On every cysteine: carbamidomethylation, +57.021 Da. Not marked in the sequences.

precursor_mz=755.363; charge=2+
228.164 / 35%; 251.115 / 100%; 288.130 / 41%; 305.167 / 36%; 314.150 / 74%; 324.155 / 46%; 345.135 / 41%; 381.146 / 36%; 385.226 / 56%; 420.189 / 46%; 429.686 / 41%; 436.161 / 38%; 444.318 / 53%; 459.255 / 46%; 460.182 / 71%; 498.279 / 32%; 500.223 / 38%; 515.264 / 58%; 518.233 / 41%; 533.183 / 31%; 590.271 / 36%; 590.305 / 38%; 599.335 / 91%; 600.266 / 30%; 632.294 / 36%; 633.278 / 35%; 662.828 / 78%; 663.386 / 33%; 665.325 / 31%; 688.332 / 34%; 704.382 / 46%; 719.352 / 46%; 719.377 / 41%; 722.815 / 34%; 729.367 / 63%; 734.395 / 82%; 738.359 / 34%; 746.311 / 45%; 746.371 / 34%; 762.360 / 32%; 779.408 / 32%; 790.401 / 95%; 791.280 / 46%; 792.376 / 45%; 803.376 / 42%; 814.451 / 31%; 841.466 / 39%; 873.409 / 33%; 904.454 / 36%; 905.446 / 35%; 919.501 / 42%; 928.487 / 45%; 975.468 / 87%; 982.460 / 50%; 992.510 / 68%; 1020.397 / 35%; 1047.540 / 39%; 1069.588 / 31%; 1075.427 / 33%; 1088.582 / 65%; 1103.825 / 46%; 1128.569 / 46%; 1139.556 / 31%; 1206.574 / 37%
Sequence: NAQGFSLEPIM(+15.99)MR
Certainty: possible
Runners-up: NAQGFSLEPIMM(+15.99)R [possible]
Source protein: Eukaryotic translation initiation factor 3 subunit A (tif32, O74760)
Assigned peaks (top candidate):
792.38 y6
905.45 y7 +L
1139.56 y9 +FS
662.83 y11²⁺ +QG
314.15 b3 +NAQ
518.23 b5 +GF
436.16 y3-NH3
599.34 y5-CH4SO
841.47 y7-CH4SO
928.49 y8-CH4SO
975.47 y8-NH3
590.27 y10-NH3²⁺
500.22 b5-H2O
746.37 parent-H2O²⁺

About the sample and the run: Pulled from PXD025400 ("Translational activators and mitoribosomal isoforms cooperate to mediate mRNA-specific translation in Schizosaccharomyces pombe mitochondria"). The biological material was derived from Schizosaccharomyces pombe 927. Anti-cMyc immunoprecipitation from mitochondria (Mg2+), short SDS-PAGE migration, Coomassie staining, in-gel trypsin digestion; nanoElute C18 Aurora column 100 min gradient, timsTOF Pro PASEF DDA, m/z 100-1700. The sample: material: mitochondria; extract: anti-cMyc immunoprecipitate. The protease used was trypsin. Mass spectrometer: timsTOF Pro.